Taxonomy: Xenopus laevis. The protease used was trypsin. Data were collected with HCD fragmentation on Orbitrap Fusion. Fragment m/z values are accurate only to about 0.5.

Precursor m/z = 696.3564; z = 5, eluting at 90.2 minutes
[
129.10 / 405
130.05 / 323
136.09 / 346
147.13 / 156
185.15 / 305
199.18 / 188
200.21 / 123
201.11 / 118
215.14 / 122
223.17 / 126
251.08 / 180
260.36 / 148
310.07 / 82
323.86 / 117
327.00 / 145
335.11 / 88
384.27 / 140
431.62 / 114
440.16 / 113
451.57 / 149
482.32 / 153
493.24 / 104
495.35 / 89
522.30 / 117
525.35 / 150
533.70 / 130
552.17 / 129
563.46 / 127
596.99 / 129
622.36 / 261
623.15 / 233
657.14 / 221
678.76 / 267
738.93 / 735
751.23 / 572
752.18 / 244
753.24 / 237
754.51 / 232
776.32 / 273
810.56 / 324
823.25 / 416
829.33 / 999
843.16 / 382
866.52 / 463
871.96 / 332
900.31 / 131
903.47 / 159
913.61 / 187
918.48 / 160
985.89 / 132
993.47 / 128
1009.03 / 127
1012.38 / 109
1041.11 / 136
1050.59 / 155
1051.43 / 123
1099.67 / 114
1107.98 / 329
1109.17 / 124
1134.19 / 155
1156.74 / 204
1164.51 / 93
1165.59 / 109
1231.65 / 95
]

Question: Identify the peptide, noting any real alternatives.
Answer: HLLEEELEGTLDELDRLQIAEEHSDRFIK, near certain

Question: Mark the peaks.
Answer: 829.33 y_21³⁺; 738.93 y_18³⁺; 751.23 b_6; 129.10 y_1-H2O; 871.96 y_14²⁺; 1107.98 y_18²⁺; 810.56 y_20³⁺ or b_21-H2O³⁺; 622.36 b_5; 752.18 b_6 iso1; 251.08 b_2; 147.13 y_1; 1050.59 b_9; 260.36 y_2; 985.89 y_16²⁺; 993.47 b_8; 563.46 y_4; 223.17 a_2; 1051.43 b_9 iso1; 493.24 b_4; 1231.65 y_10; 1164.51 y_19²⁺

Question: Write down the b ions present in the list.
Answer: b2, b4, b5, b6, b8 and b9.

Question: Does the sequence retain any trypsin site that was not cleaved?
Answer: 2, on the C-terminal side of R16 and R26.

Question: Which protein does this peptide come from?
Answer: Hyaluronan-mediated motility receptor (RHAMM) L homeolog (hmmr.L, Q6DD84), residues 503 to 531; it is shared, with other genes numbering 2.

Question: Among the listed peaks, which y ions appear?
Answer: y1, y2, y4, y10, y14, y16, y18, y19 and y21.